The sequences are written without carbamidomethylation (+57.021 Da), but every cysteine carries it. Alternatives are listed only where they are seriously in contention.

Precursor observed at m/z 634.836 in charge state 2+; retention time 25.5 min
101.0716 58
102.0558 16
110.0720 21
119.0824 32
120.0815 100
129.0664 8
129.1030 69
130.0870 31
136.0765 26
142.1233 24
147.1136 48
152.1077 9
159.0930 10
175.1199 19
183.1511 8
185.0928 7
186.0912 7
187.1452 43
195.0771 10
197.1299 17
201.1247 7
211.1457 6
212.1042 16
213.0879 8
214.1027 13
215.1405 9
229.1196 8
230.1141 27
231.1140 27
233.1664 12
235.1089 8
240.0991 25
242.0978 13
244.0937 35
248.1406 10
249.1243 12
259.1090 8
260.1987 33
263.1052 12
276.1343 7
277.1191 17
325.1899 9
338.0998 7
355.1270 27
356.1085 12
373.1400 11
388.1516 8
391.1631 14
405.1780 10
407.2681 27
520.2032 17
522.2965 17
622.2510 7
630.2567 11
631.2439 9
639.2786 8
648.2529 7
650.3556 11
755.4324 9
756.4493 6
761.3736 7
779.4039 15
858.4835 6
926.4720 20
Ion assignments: 147.11 = y1; 260.20 = y2; 407.27 = y3; 522.30 = y4; 650.36 = y5; 779.40 = y6; 926.47 = y7; 215.14 = b2; 129.10 = y1-H2O; 130.09 = y1-NH3; 197.13 = b2-H2O; 325.19 = b3-H2O; 187.15 = a2; 355.13 = int(EQD-H2O); 373.14 = int(EQD); 391.16 = int(QDF); 405.18 = int(QFE); 101.07 = imm(Q); 102.06 = imm(E); 120.08 = imm(F)
Peptide candidates: {"ITQFEQDFLK": 0.99}
Modifications: none | Formula: C59H89N13O18 | Share of listed intensity explained: 51% | Precursor neutral mass: 1267.657 Da | Residues whose order the peaks leave open: I1-T2

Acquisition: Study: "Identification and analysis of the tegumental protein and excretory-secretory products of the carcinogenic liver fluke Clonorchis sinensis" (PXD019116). Organisms in this study: Rattus norvegicus and Clonorchis sinensis. Experimental condition: time: adult stage. Proteins were cut into peptides with trypsin. Note that the instrument was LTQ Orbitrap Elite.